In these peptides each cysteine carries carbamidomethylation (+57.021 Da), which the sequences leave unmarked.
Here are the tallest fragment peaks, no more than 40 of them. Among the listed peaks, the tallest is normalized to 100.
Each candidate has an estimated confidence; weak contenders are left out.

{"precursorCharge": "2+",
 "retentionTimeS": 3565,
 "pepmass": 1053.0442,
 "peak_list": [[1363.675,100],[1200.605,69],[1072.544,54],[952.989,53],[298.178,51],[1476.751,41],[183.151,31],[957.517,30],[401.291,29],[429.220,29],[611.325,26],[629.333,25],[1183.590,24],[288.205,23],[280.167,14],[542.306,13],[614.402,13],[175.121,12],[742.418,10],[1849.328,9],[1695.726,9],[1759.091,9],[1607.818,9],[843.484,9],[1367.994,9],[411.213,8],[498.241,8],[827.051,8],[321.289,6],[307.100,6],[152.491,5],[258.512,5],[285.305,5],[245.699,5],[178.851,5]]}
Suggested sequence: LSPISMLYQDNNDNVILR
Confidence: 99%
Alternatives: none close
Modifications: none; Theoretical neutral mass: 2104.0623 Da; Bond coverage: 13 of 17; Protein: Growth/differentiation factor 3 (GDF3, Q9NR23); Species: Homo sapiens; Measured neutral mass: 2104.074 Da; Residues the ladder does not order: L1-S2, I4-S5, N12-D13, N14-V15
Peak annotations:
y11: 1363.675
y10: 1200.605
y9: 1072.544
y16^2: 952.989
b3: 298.178
y12: 1476.751
y8: 957.517
y3: 401.291
internal PISM: 429.220
b6-H2O: 611.325
b6: 629.333
y10-NH3: 1183.590
y2: 288.205
b3-H2O: 280.167
internal PISML: 542.306
y5: 614.402
y1: 175.121
b7: 742.418
y13: 1607.818
y7: 843.484

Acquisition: The sample comes from Homo sapiens. Enzyme used for proteolysis: trypsin. Fragmentation technique: HCD.